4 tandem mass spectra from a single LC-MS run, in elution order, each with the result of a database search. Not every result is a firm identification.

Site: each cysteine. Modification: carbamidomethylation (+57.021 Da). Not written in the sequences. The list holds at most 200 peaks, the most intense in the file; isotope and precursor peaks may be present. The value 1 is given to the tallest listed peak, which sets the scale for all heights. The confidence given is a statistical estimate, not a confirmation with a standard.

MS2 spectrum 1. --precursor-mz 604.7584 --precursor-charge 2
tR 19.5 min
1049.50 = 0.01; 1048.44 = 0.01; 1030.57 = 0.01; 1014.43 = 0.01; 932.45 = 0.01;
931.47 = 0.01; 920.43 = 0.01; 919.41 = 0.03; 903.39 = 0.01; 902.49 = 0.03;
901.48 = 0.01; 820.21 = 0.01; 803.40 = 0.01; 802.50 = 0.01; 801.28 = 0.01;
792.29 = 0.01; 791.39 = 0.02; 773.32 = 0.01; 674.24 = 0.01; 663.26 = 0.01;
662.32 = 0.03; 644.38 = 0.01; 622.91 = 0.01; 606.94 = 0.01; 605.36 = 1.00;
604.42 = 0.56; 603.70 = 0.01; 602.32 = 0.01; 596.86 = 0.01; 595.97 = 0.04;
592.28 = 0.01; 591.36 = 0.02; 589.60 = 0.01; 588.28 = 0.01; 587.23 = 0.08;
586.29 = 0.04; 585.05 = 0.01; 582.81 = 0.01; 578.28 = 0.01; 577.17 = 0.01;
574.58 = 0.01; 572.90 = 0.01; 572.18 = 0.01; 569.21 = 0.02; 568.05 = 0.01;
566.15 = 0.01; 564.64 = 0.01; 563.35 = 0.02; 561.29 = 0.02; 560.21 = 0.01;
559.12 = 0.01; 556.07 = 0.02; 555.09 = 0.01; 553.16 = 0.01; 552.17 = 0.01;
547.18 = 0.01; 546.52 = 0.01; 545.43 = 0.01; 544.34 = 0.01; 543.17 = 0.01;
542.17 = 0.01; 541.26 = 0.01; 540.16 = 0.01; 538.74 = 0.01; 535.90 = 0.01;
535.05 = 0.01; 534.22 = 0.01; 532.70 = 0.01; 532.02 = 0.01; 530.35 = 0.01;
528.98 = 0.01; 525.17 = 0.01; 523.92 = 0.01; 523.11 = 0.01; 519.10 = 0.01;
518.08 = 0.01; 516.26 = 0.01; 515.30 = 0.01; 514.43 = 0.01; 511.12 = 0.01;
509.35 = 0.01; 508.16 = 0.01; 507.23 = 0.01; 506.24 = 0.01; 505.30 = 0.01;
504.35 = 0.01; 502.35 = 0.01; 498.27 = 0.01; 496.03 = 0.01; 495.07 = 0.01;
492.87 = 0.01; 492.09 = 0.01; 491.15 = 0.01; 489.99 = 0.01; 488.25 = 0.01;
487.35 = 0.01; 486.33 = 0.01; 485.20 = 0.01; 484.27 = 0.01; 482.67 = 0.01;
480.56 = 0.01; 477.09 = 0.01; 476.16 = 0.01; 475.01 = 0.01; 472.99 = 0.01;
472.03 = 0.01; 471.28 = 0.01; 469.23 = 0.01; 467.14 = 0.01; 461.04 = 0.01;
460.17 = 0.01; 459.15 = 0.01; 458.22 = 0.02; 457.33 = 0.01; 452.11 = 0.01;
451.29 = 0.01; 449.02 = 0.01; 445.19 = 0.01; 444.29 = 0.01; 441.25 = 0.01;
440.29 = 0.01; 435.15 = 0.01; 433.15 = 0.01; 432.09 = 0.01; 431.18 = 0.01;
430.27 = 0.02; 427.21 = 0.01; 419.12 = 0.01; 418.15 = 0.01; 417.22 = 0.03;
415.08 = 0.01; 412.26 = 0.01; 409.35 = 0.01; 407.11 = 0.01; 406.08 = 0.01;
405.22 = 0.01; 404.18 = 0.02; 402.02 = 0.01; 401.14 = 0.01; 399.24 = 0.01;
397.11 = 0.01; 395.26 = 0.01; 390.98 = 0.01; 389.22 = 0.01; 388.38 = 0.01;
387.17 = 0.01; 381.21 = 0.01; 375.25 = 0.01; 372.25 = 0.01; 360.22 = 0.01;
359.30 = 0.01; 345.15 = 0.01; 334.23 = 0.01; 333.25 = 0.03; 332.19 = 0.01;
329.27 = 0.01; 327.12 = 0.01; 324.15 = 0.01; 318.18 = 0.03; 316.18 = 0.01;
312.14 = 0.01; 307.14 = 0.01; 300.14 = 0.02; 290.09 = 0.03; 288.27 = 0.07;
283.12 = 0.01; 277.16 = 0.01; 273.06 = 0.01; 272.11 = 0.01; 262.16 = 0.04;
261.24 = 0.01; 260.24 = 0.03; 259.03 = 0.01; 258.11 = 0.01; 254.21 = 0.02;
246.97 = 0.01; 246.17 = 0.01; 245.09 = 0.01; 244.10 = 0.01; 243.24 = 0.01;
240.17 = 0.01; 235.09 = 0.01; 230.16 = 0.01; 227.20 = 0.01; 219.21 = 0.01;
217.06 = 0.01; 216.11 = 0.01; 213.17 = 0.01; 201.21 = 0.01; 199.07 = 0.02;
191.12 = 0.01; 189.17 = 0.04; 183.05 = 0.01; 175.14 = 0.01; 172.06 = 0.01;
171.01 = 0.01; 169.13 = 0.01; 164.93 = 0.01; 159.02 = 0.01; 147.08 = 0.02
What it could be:
1. CEQEASEDLK - 0.99
Chemical formula: C47H77N13O22S
Precursor error: -0.4 ppm
Matched intensity: 11%
Stretches of unproven order: none
Peak annotations: 595.97 -> precursor-H2O++ | 262.16 -> a2 | 919.41 -> y8 | 260.24 -> y2 | 290.09 -> b2 | 662.32 -> y6 | 791.39 -> y7 | 147.08 -> y1 | 591.36 -> y5 | 920.43 -> y8 iso1 | 418.15 -> b3 | 375.25 -> y3 | 272.11 -> b2-H2O | 792.29 -> y7 iso1 | 504.35 -> y4 | 547.18 -> b4 | 401.14 -> b3-NH3 | 663.26 -> y6 iso1 | 1048.44 -> y9 | 592.28 -> y5 iso1 | 901.48 -> y8-H2O | 644.38 -> y6-H2O

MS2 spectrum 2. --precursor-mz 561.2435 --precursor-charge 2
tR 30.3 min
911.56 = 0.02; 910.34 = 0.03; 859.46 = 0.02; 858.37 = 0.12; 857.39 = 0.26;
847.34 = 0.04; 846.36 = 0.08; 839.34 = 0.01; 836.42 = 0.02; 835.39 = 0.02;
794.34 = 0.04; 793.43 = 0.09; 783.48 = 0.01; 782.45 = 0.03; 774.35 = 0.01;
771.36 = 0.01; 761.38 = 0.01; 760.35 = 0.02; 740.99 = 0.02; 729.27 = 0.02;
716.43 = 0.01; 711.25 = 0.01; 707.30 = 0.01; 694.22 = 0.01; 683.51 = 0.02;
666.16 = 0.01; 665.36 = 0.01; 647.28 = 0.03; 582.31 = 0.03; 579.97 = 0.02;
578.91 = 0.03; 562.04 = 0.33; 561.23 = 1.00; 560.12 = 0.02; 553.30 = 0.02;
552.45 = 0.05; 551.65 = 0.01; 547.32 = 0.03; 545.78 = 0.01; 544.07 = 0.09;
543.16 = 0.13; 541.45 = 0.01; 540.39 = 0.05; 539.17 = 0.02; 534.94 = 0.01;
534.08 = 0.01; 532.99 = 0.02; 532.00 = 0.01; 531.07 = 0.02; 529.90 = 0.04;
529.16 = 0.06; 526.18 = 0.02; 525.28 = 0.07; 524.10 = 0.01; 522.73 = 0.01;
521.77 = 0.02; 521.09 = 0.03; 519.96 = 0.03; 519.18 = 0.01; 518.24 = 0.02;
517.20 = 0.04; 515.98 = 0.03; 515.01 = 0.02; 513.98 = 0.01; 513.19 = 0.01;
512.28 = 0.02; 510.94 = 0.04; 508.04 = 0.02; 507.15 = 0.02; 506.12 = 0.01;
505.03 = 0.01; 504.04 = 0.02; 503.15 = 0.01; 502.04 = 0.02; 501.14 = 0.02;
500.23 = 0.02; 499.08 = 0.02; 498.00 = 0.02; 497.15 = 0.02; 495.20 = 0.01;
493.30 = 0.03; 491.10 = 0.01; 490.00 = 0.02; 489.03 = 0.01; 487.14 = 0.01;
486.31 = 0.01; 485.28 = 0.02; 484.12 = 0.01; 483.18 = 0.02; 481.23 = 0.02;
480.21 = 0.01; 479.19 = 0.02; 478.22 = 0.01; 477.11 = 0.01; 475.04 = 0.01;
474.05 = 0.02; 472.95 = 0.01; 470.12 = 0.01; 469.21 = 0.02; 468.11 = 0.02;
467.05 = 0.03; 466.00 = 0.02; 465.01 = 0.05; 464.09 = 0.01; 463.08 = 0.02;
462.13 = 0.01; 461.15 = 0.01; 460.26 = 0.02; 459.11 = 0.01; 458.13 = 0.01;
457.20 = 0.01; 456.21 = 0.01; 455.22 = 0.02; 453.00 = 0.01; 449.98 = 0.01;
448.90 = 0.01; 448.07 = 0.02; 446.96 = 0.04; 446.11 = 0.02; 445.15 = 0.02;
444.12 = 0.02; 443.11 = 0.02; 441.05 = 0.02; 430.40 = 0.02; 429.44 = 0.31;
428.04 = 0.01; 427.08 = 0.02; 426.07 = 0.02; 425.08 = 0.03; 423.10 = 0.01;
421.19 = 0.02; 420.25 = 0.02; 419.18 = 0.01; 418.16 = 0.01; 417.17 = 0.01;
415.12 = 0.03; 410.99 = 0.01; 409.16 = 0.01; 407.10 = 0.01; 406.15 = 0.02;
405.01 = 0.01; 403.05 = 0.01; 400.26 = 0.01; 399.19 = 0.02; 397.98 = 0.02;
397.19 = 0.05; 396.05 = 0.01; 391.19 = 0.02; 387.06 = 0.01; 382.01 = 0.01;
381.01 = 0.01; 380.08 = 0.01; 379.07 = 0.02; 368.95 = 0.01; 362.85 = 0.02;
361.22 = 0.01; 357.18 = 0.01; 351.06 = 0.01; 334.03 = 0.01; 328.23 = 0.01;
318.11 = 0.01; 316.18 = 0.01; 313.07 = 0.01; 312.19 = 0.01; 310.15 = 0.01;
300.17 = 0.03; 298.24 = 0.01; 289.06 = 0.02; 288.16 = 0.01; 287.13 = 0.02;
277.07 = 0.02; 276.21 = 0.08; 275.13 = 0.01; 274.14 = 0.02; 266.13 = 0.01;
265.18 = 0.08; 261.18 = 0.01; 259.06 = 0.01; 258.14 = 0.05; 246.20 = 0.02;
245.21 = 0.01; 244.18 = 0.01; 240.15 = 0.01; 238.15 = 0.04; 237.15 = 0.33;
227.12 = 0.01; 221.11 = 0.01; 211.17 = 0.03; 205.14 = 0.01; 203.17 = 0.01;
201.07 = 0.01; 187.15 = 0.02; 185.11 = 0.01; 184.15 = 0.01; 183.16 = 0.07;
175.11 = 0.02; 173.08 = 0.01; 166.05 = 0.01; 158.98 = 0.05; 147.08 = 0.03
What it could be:
1. TYPISM(+15.99)DEK and a sodium ion in place of a proton (+21.982 Da), position not fixed by the fragments - 0.90
Peak annotations: 237.15 -> a2 | 429.44 -> y7++ | 857.39 -> y7 | 543.16 -> y4-NH3 | 858.37 -> y7 iso1 | 276.21 -> y2 | 846.36 -> b7 | 265.18 -> b2 | 258.14 -> y2-H2O | 552.45 -> precursor-H2O++ | 510.94 -> y8++ | 847.34 -> b7 iso1 | 647.28 -> y5 | 147.08 -> y1 | 760.35 -> y6 | 761.38 -> y6 iso1

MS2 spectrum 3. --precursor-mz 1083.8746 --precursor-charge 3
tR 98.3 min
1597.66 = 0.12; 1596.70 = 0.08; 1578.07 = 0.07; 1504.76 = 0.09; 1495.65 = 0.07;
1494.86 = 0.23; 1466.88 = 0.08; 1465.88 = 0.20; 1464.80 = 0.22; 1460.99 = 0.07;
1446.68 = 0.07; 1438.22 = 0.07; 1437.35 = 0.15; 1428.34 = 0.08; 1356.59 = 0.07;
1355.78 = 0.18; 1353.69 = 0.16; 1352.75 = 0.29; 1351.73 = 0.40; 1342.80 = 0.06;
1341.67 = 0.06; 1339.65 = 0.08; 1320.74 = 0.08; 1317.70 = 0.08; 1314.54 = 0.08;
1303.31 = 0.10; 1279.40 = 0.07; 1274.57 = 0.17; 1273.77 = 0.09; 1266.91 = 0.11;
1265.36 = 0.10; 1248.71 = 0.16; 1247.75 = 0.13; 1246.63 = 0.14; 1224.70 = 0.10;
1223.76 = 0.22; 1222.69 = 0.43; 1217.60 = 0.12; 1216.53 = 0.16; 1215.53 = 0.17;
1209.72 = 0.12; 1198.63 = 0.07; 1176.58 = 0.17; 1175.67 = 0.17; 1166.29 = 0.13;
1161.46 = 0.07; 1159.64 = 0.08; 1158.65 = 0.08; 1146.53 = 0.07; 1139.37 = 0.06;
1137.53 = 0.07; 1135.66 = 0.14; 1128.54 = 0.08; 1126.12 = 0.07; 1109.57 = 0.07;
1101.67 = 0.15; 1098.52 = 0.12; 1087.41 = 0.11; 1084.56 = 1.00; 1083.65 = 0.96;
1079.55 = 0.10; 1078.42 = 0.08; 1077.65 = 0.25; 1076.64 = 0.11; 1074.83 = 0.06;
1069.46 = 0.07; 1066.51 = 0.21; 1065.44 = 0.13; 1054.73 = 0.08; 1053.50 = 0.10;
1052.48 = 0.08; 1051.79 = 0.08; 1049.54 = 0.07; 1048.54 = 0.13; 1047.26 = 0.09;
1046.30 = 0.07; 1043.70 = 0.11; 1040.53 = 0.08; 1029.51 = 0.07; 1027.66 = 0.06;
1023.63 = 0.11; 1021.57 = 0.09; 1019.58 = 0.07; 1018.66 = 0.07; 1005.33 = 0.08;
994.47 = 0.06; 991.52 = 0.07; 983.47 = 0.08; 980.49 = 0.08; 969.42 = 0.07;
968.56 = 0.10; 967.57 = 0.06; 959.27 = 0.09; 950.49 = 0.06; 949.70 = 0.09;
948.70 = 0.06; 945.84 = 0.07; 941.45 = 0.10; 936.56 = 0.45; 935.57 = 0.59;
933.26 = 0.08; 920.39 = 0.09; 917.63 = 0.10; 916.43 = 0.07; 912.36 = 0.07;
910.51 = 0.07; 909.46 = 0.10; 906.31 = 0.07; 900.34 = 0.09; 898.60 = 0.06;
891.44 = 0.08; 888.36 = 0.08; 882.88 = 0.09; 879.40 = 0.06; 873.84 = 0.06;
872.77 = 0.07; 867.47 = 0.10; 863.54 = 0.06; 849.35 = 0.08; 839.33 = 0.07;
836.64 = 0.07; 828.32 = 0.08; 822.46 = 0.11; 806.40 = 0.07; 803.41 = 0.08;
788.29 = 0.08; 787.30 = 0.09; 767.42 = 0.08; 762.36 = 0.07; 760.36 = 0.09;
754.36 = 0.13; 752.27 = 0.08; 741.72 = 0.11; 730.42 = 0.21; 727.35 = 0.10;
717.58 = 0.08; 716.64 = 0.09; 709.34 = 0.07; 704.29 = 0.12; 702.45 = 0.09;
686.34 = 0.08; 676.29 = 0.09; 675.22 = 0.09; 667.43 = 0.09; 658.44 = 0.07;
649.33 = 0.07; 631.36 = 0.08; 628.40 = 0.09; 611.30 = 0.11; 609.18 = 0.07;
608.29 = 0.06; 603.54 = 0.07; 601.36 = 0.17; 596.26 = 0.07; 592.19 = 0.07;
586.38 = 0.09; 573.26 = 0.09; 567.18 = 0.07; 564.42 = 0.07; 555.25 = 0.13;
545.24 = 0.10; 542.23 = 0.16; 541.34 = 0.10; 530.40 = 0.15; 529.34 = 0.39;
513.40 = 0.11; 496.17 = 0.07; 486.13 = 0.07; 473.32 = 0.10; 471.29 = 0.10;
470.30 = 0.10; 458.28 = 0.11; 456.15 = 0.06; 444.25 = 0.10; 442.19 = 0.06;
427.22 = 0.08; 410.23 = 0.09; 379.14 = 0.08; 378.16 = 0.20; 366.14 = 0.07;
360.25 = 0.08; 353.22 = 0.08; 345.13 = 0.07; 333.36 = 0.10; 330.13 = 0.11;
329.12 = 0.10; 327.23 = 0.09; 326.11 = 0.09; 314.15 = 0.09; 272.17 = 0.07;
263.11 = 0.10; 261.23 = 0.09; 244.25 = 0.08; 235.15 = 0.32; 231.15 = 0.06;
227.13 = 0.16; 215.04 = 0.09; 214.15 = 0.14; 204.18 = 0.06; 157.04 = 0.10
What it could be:
1. GGVDDEMTLSAYITM(+15.99)ALLESSLPATHPVVSK at M+1 - 0.98
Chemical formula: C141H230N34O49S2
Matched intensity: 21%
Stretches of unproven order: G1-V3, T8-L9, S10-T14, M15-L17, S21-L22, P23-A24, T25-H26, P27-K31
Peak annotations: 935.57 -> y9 | 936.56 -> y9 iso1 | 1222.69 -> y12 | 1351.73 -> y13 | 529.34 -> y5 | 1352.75 -> y13 iso1 | 1077.65 -> precursor-H2O+++ | 1464.80 -> y14 | 1223.76 -> y12 iso1 | 1465.88 -> y14 iso1 | 530.40 -> y5 iso1 | 1135.66 -> y11 | 214.15 -> b3 | 555.25 -> b6-H2O | 1166.29 -> y22++ | 704.29 -> b7 | 444.25 -> b5 | 329.12 -> b4 | 573.26 -> b6 | 787.30 -> b8-H2O | 767.42 -> y7 | 1460.99 -> y27++ | 649.33 -> y6-NH3 | 898.60 -> y17++

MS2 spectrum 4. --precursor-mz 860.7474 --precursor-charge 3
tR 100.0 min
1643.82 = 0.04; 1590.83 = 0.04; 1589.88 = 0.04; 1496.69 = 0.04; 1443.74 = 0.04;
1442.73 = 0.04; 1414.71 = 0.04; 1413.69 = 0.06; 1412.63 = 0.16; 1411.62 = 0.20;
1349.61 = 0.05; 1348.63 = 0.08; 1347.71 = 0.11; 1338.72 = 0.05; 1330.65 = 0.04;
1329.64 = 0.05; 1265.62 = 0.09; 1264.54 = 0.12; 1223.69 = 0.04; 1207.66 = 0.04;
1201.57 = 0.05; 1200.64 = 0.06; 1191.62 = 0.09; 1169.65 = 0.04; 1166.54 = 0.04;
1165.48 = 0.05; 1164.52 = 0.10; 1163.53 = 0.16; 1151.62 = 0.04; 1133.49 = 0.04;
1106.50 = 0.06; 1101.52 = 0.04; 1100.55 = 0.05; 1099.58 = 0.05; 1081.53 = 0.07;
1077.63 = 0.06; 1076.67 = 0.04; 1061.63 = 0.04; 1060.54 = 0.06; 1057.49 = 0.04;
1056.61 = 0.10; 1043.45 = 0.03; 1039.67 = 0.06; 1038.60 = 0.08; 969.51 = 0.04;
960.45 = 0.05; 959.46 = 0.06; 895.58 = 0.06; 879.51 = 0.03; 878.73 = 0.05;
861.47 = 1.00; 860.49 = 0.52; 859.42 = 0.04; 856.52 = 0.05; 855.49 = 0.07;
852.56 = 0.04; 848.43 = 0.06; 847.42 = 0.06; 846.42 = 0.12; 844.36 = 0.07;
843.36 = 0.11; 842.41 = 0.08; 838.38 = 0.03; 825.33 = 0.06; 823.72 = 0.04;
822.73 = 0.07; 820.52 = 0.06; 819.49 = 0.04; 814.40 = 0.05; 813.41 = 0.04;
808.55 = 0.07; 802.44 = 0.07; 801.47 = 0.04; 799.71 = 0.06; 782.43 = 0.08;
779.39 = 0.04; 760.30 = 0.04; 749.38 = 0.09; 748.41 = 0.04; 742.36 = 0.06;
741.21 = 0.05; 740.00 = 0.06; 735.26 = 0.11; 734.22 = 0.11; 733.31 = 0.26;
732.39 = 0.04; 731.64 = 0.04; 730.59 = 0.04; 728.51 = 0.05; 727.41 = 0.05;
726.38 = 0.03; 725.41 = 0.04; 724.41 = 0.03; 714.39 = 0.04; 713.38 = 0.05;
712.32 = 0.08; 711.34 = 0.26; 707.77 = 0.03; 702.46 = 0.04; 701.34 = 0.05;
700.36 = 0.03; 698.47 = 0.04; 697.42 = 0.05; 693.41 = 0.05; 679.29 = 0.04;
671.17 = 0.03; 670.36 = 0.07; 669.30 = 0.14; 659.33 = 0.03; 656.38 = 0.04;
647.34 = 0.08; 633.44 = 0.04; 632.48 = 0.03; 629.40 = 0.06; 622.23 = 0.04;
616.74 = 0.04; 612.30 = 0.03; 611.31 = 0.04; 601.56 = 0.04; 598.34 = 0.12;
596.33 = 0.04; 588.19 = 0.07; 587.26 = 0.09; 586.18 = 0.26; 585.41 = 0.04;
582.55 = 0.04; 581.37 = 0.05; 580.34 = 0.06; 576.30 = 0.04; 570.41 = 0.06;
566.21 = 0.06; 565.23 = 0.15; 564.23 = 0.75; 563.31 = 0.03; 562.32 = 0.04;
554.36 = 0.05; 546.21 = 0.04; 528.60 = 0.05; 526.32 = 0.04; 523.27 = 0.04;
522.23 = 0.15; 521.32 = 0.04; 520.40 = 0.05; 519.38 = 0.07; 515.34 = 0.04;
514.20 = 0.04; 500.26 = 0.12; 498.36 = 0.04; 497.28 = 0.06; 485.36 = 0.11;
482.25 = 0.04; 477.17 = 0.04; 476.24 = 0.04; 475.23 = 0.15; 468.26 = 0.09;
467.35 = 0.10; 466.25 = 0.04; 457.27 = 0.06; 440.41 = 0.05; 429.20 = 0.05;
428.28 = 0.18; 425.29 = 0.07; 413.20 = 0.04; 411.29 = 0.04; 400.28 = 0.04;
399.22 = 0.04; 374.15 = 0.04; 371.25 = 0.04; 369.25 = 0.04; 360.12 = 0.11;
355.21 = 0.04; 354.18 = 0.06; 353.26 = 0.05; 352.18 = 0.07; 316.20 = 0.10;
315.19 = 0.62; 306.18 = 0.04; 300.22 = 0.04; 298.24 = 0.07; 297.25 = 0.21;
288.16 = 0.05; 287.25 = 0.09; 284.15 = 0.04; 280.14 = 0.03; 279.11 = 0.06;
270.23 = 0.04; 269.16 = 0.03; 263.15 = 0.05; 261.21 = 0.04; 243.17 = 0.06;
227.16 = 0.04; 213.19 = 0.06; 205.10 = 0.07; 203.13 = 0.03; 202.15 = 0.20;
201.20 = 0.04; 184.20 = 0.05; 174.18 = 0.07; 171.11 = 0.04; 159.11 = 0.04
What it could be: no confident match

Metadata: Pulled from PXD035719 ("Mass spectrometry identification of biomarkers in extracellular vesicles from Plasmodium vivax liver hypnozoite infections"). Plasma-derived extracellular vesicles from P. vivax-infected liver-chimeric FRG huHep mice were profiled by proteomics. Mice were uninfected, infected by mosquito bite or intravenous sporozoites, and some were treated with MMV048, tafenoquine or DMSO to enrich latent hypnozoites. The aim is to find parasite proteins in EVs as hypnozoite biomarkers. Recorded for this sample: material: plasma extracellular vesicles. The proteins had been digested by trypsin. Acquisition details: instrument Orbitrap Fusion Lumos, fragmentation HCD. Fragments were measured at unit resolution, so match them within 0.5 m/z.